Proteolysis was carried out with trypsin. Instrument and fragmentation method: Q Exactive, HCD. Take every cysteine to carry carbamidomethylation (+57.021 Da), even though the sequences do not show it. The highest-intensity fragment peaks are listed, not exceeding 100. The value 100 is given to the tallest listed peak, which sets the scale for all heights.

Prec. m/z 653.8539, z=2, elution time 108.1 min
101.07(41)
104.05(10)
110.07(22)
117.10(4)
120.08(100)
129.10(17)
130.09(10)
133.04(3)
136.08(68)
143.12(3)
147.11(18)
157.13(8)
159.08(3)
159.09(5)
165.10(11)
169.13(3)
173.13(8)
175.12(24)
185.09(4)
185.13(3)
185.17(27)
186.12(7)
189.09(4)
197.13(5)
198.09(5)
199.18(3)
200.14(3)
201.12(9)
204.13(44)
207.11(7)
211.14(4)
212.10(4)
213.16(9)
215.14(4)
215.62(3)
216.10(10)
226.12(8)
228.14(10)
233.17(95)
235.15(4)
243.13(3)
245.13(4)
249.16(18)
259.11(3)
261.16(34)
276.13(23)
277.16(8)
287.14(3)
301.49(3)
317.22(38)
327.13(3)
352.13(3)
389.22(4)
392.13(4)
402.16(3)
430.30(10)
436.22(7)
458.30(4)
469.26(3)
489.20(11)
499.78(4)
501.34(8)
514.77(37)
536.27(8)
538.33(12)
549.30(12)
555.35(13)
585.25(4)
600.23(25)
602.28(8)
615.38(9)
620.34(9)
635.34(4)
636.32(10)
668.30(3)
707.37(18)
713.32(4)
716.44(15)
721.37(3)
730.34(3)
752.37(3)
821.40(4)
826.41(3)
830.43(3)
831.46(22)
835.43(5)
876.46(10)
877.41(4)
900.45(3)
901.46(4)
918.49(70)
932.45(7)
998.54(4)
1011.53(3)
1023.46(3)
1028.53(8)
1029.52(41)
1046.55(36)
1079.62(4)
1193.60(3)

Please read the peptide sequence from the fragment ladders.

Precursor at m/z 653.8539 and 2+, hence neutral mass 1305.693 Da.

y series (read from the C-terminus; start 19.018, water plus a proton):
y1 147.11: +128.09 = K
y2 204.13: +57.02 = G
y3 317.22: +113.09 = L/I
y4 430.30: +113.08 = L/I
y5 501.34: +71.04 = A
y6 615.38: +114.04 = N
y7 716.44: +101.06 = T
y8 831.46: +115.02 = D
y9 918.49: +87.03 = S
y10 1046.55: +128.06 = Q
Last y -> MH+ (whole peptide): 260.15 = a gap that could be F + L/I

We read the b series from the N-terminus, starting from a proton (1.007):
b2 261.16: +260.15 = a gap that could be F + L/I
b3 389.22: +128.06 = Q
b? 877.41: +488.19 = a gap, left open

These steps get as far as [260.15 Da]QSDTNALLGK, leaving the gaps open. Leu and Ile weigh the same, so both are written L.

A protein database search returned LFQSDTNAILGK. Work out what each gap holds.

260.15: LF, 260.152 by calculation
The peptide's calculated mass is 1305.693 Da.

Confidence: 99%
Peak assignments: 147.11 y1 | 204.13 y2 | 317.22 y3 | 430.30 y4 | 501.34 y5 | 615.38 y6 | 716.44 y7 | 831.46 y8 | 918.49 y9 | 1046.55 y10 | 261.16 b2 | 389.22 b3 | 877.41 b8 | 129.10 y1-H2O | 130.09 y1-NH3 | 186.12 y2-H2O | 901.46 y9-NH3 | 1028.53 y10-H2O | 1029.52 y10-NH3 | 514.77 y10-H2O++ | 233.17 a2 | 157.13 internal-AI-CO | 185.13 internal-AI | 198.09 internal-QS-H2O | 216.10 internal-QS | 276.13 internal-FQ | 287.14 internal-TNA | 402.16 internal-DTNA | 101.07 Imm-Q | 120.08 Imm-F